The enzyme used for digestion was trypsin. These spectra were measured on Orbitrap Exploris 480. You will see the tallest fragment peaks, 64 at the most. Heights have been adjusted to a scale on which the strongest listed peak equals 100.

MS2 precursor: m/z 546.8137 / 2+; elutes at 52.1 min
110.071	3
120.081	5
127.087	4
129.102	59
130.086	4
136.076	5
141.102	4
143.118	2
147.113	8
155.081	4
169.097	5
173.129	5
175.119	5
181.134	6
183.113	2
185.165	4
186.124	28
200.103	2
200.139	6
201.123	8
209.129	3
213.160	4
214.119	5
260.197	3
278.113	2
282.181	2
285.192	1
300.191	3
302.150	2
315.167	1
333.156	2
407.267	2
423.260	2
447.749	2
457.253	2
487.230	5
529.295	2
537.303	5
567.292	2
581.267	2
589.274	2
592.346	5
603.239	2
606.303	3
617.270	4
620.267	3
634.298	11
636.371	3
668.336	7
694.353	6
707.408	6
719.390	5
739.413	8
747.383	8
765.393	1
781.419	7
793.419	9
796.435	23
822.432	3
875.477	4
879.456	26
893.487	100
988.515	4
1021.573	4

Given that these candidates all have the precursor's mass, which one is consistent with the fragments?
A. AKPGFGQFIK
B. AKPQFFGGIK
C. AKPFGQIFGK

AKPGFGQFIK, choice A.

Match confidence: firm
Interpreted peaks: 147.113 -> y1, 260.197 -> y2, 407.267 -> y3, 592.346 -> y5, 739.413 -> y6, 796.435 -> y7, 893.487 -> y8, 1021.573 -> y9, 200.139 -> b2, 129.102 -> y1-H2O, 130.086 -> y1-NH3, 183.113 -> b2-NH3, 302.150 -> int(PGF), 333.156 -> int(FGQ), 487.230 -> int(PGFGQ), 634.298 -> int(PGFGQF), 120.081 -> immonium F
Likely interfering peptide: NVGDAVNYIK, charge 2, m/z 546.79; its peaks: 214.119 -> b2, 423.260 -> y3, 537.303 -> y4, 636.371 -> y5, 707.408 -> y6, 822.432 -> y7, 879.456 -> y8